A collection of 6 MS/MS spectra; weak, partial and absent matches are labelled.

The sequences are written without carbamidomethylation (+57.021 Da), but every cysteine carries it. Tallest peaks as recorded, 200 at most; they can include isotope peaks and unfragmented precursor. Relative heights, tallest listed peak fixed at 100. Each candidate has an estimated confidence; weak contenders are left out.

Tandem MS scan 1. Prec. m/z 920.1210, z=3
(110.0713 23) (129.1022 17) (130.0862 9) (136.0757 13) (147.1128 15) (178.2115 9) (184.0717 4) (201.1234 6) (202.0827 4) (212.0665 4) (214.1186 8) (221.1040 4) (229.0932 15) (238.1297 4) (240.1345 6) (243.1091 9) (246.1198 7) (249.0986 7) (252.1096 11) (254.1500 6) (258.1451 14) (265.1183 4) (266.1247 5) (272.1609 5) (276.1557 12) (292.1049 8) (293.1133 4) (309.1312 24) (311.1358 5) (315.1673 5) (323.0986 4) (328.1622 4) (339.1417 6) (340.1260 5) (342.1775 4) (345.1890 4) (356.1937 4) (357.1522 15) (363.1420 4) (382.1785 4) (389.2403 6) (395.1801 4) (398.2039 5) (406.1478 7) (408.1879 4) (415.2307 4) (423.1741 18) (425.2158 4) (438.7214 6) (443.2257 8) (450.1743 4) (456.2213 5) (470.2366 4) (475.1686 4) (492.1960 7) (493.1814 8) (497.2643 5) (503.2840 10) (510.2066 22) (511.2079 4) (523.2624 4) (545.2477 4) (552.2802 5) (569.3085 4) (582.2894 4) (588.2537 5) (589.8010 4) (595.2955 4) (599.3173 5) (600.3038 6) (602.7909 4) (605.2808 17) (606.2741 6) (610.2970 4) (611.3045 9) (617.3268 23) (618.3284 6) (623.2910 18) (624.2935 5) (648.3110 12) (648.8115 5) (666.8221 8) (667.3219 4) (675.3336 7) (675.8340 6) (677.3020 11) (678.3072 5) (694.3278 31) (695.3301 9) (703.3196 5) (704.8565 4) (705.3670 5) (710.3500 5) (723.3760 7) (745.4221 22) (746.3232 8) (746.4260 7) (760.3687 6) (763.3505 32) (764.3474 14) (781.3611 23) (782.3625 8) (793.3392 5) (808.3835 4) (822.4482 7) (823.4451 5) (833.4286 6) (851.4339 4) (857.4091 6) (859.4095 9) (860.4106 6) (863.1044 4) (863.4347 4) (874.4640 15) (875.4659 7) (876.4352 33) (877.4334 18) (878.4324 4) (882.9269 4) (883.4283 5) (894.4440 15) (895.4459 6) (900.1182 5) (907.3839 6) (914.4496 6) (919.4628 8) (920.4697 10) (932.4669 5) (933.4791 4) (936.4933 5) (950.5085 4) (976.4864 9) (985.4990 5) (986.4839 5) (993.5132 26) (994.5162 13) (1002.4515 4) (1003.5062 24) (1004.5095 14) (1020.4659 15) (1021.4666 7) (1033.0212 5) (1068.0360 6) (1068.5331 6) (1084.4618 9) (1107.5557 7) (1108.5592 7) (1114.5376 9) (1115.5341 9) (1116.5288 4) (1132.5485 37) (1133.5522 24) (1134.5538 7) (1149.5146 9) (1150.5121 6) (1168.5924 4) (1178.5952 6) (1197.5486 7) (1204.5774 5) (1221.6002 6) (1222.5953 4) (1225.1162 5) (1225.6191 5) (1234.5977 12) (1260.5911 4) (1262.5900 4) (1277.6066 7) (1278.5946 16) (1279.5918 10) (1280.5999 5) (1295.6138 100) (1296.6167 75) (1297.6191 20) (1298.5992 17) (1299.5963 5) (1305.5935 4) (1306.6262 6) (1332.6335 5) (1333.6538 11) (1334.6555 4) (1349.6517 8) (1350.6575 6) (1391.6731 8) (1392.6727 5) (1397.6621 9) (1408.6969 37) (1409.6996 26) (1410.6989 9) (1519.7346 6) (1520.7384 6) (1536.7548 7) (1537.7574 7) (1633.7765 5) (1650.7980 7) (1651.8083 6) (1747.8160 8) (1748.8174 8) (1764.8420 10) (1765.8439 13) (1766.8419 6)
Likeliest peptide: none found
Neutral mass: 2757.341 Da

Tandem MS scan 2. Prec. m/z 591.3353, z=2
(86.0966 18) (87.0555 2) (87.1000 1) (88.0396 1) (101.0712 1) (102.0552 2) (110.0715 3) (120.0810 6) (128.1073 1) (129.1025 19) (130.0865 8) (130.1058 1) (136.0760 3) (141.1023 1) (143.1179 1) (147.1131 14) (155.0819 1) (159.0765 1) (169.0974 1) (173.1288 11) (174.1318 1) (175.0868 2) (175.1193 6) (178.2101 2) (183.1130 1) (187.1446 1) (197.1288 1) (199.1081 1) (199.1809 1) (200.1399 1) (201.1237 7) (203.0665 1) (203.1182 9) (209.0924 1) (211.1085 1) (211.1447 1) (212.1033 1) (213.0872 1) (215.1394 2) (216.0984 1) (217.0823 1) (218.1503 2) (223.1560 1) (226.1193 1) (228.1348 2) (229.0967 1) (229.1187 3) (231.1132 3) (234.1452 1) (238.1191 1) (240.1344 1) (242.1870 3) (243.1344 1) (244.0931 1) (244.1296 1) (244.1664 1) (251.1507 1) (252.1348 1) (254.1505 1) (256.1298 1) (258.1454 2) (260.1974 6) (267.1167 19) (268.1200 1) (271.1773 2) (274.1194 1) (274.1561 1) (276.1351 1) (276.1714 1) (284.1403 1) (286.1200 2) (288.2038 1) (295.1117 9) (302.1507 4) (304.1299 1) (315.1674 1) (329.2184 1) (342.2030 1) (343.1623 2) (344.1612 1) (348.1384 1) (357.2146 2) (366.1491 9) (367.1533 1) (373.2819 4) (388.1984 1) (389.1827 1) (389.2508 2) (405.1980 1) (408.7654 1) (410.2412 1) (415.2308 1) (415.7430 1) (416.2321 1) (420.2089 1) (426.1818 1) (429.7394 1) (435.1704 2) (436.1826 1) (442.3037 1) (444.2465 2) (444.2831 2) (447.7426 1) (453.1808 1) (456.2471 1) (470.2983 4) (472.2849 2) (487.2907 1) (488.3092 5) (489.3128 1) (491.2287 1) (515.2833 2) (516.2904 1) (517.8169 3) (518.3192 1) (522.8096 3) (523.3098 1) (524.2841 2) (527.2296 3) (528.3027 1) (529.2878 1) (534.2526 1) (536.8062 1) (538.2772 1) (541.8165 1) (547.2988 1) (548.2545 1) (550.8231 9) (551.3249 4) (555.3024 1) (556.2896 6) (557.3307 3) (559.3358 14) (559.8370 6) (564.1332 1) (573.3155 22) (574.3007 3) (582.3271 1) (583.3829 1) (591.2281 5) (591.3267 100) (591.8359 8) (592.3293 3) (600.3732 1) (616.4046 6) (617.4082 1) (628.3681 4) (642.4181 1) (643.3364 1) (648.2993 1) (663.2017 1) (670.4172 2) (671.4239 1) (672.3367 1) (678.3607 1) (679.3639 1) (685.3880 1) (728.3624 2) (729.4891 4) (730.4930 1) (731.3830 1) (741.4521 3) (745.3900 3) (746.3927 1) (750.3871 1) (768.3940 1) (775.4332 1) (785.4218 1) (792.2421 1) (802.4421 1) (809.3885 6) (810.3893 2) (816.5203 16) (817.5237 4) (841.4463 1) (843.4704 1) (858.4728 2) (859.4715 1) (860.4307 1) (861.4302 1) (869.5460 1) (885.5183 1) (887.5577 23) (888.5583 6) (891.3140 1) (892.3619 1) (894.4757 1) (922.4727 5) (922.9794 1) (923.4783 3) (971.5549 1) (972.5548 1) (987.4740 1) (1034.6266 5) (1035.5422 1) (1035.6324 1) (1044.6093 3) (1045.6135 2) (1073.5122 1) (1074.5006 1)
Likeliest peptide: M[Oxidation]FASIKDILK (very strong, 99%)
Mods: oxidation on M1 | Precursor error: +2.9 ppm | Bond coverage: 9 of 9 | Neutral mass: 1180.656 Da
Fragment annotation:
mz,ion
86.0966,L/I immonium
87.1000,L/I immonium 13C
88.0396,D immonium
120.0810,F immonium
129.1025,y1-H2O
130.0865,y1-NH3
130.1058,y1-H2O 13C
147.1131,y1
159.0765,internal AS
173.1288,internal SI-CO
174.1318,internal SI-CO 13C
183.1130,internal SI-H2O
201.1237,internal SI
229.1187,internal DI
231.1132,b2-CH4SO
242.1870,y2-H2O
244.1296,internal KD
260.1974,y2
267.1167,a2
268.1200,a2 13C
295.1117,b2
302.1507,b3-CH4SO
329.2184,internal SIK
342.2030,internal DIL
348.1384,b3-H2O
357.2146,internal IKD
366.1491,b3
367.1533,b3 13C
373.2819,y3
389.1827,b4-CH4SO
405.1980,b7^2
408.7654,y7^2
435.1704,b4-H2O
444.2465,internal SIKD
444.2831,y8^2
453.1808,b4
470.2983,y4-H2O
488.3092,y4
489.3128,y4 13C
517.8169,y9^2
518.3192,y9^2 13C
548.2545,b5-H2O
559.3358,precursor-CH4SO^2
559.8370,precursor-CH4SO^2 13C
582.3271,precursor-H2O^2
591.3267,precursor^2
591.8359,precursor^2 13C
592.3293,precursor^2 13C2
616.4046,y5
617.4082,y5 13C
729.4891,y6
730.4930,y6 13C
745.3900,b7-CH4SO
746.3927,b7-CH4SO 13C
809.3885,b7
810.3893,b7 13C
816.5203,y7
817.5237,y7 13C
858.4728,b8-CH4SO
859.4715,b8-CH4SO 13C
869.5460,y8-H2O
887.5577,y8
888.5583,y8 13C
894.4757,a8
922.4727,b8
923.4783,b8 13C
971.5549,b9-CH4SO
972.5548,b9-CH4SO 13C
1034.6266,y9
1035.6324,y9 13C

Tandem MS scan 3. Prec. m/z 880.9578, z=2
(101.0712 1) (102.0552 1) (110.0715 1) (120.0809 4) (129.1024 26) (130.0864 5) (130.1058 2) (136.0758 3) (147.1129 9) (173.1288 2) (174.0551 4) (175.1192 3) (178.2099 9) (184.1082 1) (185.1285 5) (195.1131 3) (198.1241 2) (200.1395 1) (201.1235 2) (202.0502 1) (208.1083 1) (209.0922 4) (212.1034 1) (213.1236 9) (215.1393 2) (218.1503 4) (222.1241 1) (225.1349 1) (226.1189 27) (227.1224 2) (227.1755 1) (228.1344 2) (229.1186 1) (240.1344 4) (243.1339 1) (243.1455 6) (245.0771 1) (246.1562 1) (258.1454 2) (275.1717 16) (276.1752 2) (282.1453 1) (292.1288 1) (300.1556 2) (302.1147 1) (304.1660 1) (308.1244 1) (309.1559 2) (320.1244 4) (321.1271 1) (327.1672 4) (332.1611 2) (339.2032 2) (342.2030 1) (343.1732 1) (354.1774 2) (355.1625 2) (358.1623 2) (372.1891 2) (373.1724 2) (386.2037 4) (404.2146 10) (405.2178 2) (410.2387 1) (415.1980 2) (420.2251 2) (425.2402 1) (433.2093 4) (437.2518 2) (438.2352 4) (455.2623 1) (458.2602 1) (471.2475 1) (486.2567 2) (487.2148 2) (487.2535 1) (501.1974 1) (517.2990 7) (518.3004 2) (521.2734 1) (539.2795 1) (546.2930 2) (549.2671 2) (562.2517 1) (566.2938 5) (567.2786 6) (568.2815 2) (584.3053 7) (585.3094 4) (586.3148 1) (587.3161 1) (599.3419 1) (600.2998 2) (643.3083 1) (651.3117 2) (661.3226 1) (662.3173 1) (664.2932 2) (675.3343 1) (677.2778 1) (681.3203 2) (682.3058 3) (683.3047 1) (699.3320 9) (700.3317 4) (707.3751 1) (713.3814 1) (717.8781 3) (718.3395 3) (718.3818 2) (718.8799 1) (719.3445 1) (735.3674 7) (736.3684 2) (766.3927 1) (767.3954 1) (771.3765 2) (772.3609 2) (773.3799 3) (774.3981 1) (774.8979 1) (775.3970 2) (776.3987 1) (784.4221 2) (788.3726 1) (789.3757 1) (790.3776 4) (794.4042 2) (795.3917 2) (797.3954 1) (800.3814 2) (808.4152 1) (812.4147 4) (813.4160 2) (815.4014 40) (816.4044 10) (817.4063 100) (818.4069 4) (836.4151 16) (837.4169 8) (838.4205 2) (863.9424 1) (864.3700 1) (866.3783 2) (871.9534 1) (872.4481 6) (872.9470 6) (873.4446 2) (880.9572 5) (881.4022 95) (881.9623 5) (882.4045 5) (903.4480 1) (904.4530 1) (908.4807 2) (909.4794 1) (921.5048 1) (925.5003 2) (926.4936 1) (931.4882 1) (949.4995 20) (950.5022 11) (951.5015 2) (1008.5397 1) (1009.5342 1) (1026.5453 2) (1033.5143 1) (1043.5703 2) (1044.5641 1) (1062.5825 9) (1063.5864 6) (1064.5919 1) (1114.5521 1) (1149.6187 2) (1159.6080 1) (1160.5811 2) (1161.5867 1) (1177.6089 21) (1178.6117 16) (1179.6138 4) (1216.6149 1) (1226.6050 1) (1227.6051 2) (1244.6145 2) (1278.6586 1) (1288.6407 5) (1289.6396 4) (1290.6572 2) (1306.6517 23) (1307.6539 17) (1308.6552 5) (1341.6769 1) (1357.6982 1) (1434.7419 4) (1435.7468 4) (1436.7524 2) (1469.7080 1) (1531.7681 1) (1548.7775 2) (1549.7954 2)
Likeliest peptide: no peptide assigned
Neutral mass: 1759.901 Da

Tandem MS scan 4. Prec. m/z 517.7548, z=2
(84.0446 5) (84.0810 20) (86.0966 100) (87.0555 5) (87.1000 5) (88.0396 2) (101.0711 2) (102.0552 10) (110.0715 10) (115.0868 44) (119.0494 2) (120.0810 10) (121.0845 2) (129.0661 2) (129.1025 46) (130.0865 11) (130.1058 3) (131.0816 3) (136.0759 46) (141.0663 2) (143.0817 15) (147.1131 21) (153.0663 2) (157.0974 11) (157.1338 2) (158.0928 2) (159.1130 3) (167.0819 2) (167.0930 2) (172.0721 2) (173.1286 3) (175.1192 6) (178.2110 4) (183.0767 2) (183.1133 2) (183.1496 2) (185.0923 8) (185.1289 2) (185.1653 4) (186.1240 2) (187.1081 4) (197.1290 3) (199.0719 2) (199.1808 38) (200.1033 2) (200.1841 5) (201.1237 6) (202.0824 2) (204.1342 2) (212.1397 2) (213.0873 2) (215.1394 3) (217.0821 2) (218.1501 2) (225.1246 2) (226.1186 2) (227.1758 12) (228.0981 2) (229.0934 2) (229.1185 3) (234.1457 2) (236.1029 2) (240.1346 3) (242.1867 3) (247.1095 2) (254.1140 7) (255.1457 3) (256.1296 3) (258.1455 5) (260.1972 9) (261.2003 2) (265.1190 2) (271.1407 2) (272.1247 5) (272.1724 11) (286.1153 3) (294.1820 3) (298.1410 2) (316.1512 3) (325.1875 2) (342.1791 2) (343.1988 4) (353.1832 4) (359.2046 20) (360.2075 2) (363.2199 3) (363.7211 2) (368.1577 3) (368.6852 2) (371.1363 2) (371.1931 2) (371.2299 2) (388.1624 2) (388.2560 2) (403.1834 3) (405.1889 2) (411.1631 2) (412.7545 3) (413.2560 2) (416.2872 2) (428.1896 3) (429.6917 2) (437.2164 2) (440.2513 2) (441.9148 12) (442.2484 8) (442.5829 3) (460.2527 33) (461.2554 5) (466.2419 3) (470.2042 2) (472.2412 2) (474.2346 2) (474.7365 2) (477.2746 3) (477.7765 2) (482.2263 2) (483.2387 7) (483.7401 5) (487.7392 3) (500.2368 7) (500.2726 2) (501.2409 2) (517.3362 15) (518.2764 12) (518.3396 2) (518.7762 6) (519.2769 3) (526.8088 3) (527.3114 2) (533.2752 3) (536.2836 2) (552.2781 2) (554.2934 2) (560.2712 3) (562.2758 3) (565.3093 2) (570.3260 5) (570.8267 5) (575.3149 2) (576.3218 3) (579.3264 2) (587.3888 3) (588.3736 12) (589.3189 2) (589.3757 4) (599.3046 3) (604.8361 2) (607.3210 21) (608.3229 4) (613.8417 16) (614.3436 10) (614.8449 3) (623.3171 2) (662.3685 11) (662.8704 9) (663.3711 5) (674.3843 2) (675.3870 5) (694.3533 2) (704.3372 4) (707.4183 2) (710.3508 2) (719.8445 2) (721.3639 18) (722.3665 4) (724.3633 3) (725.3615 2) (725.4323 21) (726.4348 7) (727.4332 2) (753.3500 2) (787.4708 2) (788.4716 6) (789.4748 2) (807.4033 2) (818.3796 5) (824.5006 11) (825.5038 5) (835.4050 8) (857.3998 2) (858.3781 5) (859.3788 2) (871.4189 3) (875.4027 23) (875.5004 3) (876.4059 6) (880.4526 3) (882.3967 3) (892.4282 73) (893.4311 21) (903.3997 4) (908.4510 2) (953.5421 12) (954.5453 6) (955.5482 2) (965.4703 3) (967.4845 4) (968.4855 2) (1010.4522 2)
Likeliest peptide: [Acetyl]-VGNNFTSPR with an M+1 precursor (strong, 90%)
Mods: acetylation on the N-terminus | Bond coverage: 8 of 8 | Neutral mass: 1033.495 Da (M+1 peak)
Fragment annotation:
mz,ion
87.0555,N immonium
120.0810,F immonium
121.0845,F immonium 13C
158.0928,y1-NH3
175.1192,y1
255.1457,y2-NH3
272.1724,y2
286.1153,internal GNN
342.1791,y3-NH3
359.2046,y3
360.2075,y3 13C
442.2484,y4-H2O
460.2527,y4
461.2554,y4 13C
607.3210,y5
608.3229,y5 13C
704.3372,y6-NH3
721.3639,y6
722.3665,y6 13C
818.3796,y7-NH3
835.4050,y7
875.4027,y8-NH3
876.4059,y8-NH3 13C
892.4282,y8
893.4311,y8 13C

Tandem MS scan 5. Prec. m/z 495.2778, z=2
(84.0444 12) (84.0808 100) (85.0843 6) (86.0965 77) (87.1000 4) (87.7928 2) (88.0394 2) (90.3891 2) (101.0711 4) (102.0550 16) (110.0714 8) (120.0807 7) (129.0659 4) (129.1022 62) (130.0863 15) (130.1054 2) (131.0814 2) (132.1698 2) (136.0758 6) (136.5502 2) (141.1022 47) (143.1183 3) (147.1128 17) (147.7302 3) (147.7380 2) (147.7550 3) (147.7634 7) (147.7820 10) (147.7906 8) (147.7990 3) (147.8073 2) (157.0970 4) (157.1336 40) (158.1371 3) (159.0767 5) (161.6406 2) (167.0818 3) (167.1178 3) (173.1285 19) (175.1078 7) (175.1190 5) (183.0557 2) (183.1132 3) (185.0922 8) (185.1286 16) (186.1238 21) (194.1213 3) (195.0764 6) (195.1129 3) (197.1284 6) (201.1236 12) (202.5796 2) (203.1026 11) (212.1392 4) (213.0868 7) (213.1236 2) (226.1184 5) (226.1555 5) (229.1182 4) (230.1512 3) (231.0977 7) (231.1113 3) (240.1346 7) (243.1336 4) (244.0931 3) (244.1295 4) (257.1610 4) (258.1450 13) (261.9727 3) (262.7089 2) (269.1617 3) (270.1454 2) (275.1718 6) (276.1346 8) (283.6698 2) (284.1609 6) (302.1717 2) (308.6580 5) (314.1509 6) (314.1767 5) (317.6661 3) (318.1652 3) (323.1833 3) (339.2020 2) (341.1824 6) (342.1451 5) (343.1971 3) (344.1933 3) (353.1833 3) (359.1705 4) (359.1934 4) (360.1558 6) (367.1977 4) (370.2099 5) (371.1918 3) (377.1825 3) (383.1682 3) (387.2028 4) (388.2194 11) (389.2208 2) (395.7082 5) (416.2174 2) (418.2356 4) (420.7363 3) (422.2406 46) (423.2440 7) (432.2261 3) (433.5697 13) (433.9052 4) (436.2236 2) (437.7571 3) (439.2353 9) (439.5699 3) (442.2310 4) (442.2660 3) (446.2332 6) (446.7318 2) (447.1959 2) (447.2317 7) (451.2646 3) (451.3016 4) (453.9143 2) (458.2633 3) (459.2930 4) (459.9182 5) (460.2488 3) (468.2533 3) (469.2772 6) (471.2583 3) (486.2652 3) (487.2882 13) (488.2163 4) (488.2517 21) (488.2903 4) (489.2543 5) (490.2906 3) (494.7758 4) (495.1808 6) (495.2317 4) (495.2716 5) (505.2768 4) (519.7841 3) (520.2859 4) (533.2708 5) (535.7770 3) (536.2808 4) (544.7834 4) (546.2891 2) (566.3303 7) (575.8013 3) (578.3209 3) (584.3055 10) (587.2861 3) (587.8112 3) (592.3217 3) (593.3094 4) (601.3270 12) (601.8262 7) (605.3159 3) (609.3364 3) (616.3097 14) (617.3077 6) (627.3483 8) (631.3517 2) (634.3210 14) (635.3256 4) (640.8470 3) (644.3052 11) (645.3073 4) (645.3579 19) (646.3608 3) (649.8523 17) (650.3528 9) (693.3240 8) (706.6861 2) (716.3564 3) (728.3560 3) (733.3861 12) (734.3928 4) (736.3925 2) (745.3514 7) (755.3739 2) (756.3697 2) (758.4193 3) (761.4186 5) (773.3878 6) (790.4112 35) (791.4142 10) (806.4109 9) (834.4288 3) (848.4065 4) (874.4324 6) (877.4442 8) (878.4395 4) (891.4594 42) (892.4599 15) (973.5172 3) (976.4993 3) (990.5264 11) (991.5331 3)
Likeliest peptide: no confident match
Neutral mass: 988.541 Da

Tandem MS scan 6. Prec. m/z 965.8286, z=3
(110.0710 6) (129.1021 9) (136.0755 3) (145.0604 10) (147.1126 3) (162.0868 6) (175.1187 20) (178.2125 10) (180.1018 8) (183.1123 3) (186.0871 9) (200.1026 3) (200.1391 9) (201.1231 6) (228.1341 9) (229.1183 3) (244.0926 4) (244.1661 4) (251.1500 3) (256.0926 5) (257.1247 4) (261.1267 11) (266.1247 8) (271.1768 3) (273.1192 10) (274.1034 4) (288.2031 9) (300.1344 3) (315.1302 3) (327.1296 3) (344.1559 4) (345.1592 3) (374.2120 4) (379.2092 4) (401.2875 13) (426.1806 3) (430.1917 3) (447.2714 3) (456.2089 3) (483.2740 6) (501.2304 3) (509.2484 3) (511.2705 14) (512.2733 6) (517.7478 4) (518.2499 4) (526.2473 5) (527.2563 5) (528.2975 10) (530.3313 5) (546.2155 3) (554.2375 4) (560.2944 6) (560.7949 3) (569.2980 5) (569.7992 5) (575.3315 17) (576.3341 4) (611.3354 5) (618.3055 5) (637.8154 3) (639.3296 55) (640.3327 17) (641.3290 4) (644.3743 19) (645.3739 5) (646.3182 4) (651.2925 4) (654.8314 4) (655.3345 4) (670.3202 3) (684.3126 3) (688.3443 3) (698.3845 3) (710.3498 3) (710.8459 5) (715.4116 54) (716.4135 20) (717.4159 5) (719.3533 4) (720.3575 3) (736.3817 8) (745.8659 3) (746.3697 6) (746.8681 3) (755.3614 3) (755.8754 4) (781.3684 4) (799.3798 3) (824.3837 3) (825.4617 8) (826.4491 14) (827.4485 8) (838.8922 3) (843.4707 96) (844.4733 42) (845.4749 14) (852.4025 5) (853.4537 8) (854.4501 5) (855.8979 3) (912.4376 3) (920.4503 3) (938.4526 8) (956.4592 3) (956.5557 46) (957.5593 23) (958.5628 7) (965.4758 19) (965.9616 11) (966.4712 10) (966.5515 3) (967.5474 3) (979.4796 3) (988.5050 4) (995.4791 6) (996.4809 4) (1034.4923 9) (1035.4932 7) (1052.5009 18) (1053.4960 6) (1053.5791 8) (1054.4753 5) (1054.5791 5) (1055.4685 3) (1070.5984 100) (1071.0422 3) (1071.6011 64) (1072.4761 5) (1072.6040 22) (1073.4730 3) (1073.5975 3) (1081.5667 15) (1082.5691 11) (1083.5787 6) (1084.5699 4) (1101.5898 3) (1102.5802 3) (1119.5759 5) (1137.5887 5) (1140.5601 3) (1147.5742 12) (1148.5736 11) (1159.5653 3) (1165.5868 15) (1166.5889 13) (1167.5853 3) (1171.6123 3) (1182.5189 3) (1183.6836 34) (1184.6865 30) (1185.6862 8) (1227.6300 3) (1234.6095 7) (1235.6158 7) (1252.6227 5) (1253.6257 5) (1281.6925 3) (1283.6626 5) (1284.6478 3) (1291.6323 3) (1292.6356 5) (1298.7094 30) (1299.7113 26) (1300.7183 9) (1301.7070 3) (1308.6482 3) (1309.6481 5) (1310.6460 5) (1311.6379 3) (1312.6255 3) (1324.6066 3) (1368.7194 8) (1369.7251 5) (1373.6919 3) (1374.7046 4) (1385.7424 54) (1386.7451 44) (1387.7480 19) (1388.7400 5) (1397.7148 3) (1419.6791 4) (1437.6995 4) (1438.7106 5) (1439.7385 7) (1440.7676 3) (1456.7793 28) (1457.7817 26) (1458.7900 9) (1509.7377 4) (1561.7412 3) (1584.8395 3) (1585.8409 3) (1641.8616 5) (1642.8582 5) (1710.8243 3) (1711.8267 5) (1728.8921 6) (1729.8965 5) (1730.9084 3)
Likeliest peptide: IM[Oxidation]IHQPW[Oxidation]GGISGQASDINIQANEILR with an M+2 precursor (very strong, 99%)
Mods: oxidation on M2 and oxidation on W7 | Bond coverage: 24 of 25 | Neutral mass: 2894.464 Da (M+2 peak)
Fragment annotation:
mz,ion
110.0710,H immonium
145.0604,internal SG
175.1187,y1
183.1123,internal IS-H2O
186.0871,internal GQ
200.1026,internal QA
200.1391,internal IN-CO
201.1231,internal IS
228.1341,internal IN
229.1183,internal DI
244.0926,internal NE
251.1500,internal IH
256.0926,internal ASD-H2O
257.1247,internal GQA
261.1267,b2
266.1247,internal HQ
271.1768,y2-NH3
273.1192,internal SGQ
274.1034,internal ASD
288.2031,y2
300.1344,internal PW[Oxidation]
315.1302,internal ANE
344.1559,internal SGQA
374.2120,b3
379.2092,internal IHQ
401.2875,y3
430.1917,internal SDIN
447.2714,b4-CH4SO
483.2740,a4
511.2705,b4
512.2733,b4 13C
517.7478,b9-H2O^2
518.2499,b9-H2O^2 13C
526.2473,internal M[Oxidation]IHQ
527.2563,internal PW[Oxidation]GGI
530.3313,y4
575.3315,b5-CH4SO
576.3341,b5-CH4SO 13C
611.3354,a5
618.3055,b11-NH3^2
639.3296,b5
640.3327,b5 13C
641.3290,b5 13C2
644.3743,y5
645.3739,y5 13C
646.3182,b12-H2O^2
698.3845,y6-NH3
710.3498,b13-H2O^2
710.8459,b13-NH3^2
715.4116,y6
716.4135,y6 13C
717.4159,y6 13C2
719.3533,b13^2
736.3817,b6
745.8659,b14-H2O^2
746.3697,b14-H2O^2 13C
746.8681,b14-H2O^2 13C2
825.4617,y7-H2O
826.4491,y7-NH3
827.4485,y7-NH3 13C
843.4707,y7
844.4733,y7 13C
845.4749,y7 13C2
855.8979,b16^2
912.4376,b17^2
920.4503,b7-H2O
938.4526,b7
956.5557,y8
957.5593,y8 13C
958.5628,y8 13C2
988.5050,b9-CH4SO
995.4791,b8
996.4809,b8 13C
1034.4923,b9-H2O
1035.4932,b9-H2O 13C
1052.5009,b9
1053.4960,b9 13C
1053.5791,y9-NH3
1054.5791,y9-NH3 13C
1070.5984,y9
1071.0422,y20-NH3^2
1071.6011,y9 13C
1072.6040,y9 13C2
1073.5975,y9 13C3
1101.5898,b10-CH4SO
1102.5802,b10-CH4SO 13C
1137.5887,a10
1147.5742,b10-H2O
1148.5736,b10-H2O 13C
1165.5868,b10
1166.5889,b10 13C
1167.5853,b10 13C2
1183.6836,y10
1184.6865,y10 13C
1185.6862,y10 13C2
1234.6095,b11-H2O
1235.6158,b11-H2O 13C
1252.6227,b11
1253.6257,b11 13C
1281.6925,y11-NH3
1291.6323,b12-H2O
1292.6356,b12-H2O 13C
1298.7094,y11
1299.7113,y11 13C
1300.7183,y11 13C2
1301.7070,y11 13C3
1309.6481,b12
1310.6460,b12 13C
1311.6379,b12 13C2
1312.6255,b12 13C3
1368.7194,y12-NH3
1369.7251,y12-NH3 13C
1373.6919,b13-CH4SO
1374.7046,b13-CH4SO 13C
1385.7424,y12
1386.7451,y12 13C
1387.7480,y12 13C2
1388.7400,y12 13C3
1419.6791,b13-H2O
1437.6995,b13
1438.7106,b13 13C
1456.7793,y13
1457.7817,y13 13C
1458.7900,y13 13C2
1584.8395,y14
1585.8409,y14 13C
1641.8616,y15
1642.8582,y15 13C
1728.8921,y16
1729.8965,y16 13C
1730.9084,y16 13C2

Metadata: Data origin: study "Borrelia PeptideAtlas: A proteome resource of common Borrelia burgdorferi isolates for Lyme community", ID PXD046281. Species sampled: Borreliella burgdorferi. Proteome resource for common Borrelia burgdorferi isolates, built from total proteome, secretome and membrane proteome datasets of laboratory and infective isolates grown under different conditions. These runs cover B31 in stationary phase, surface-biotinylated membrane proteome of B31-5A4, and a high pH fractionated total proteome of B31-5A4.